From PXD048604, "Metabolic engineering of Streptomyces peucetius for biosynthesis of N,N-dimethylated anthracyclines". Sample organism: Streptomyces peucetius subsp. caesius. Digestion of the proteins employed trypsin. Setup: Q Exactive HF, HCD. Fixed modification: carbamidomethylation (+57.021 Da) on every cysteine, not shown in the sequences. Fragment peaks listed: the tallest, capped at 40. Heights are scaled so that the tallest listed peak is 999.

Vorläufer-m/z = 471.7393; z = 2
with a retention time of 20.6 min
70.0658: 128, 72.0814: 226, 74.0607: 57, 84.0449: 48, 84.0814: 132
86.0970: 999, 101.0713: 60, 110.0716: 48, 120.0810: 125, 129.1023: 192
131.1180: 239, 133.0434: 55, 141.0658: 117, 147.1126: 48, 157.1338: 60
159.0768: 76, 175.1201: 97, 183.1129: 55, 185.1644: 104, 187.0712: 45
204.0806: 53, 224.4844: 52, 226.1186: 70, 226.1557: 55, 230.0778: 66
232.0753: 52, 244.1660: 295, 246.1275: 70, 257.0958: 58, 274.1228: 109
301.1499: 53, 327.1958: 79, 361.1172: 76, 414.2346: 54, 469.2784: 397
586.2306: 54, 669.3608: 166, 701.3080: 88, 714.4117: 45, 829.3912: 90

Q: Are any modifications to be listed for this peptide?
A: No, none.

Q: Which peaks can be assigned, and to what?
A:
* 70.07 = Imm-P
* 84.04 = Imm-E-18
* 84.08 = Imm-K-17
* 86.10 = Imm-L/I
* 129.10 = y1-18
* 133.04 = Imm-C(cam)
* 147.11 = y1
* 204.08 = internal CA-28
* 226.12 = internal PGA
* 226.16 = y2-18
* 232.08 = internal CA
* 244.17 = y2
* 246.13 = a2
* 274.12 = b2
* 361.12 = internal CAE
* 469.28 = y5
* 669.36 = y7
* 829.39 = y8

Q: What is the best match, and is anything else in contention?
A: ICAEPGAPK
Certainty: 99%

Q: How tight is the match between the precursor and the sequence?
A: m/z (calc) = 471.7393; error = 0.0 ppm.

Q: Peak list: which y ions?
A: y1, y2, y5, y7 and y8.